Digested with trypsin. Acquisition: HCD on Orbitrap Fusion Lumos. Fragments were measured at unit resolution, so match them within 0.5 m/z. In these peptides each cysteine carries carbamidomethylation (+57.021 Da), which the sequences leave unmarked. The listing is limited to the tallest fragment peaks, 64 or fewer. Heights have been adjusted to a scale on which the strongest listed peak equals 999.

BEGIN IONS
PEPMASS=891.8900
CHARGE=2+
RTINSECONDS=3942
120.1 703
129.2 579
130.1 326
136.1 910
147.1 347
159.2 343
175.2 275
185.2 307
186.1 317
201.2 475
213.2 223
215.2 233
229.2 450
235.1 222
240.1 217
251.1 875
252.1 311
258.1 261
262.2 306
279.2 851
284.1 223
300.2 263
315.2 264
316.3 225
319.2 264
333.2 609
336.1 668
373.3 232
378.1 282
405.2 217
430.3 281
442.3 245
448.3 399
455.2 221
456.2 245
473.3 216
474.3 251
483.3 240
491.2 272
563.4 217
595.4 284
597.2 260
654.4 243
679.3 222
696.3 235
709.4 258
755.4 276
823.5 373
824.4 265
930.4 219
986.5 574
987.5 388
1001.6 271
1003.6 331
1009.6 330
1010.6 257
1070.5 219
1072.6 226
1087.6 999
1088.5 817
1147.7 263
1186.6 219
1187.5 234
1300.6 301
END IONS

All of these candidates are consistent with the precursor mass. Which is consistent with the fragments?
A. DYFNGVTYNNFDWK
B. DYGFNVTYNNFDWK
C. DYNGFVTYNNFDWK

Pick B, DYGFNVTYNNFDWK. Series b and y, matched ions: 13 for A, 15 for B and 12 for C.

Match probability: 99%
Peak labels: 120.1 imm(F); 129.2 y1-H2O; 136.1 imm(Y); 147.1 y1; 159.2 imm(W); 251.1 a2; 279.2 b2; 315.2 y2-H2O; 333.2 y2; 336.1 b3; 430.3 y3-H2O; 448.3 y3; 455.2 a4; 483.3 b4; 595.4 y4; 597.2 b5; 679.3 b6-NH3; 696.3 b6; 709.4 y5; 823.5 y6; 986.5 y7; 987.5 y7 M+1; 1070.5 y8-NH3; 1087.6 y8; 1088.5 y8 M+1; 1186.6 y9; 1300.6 y10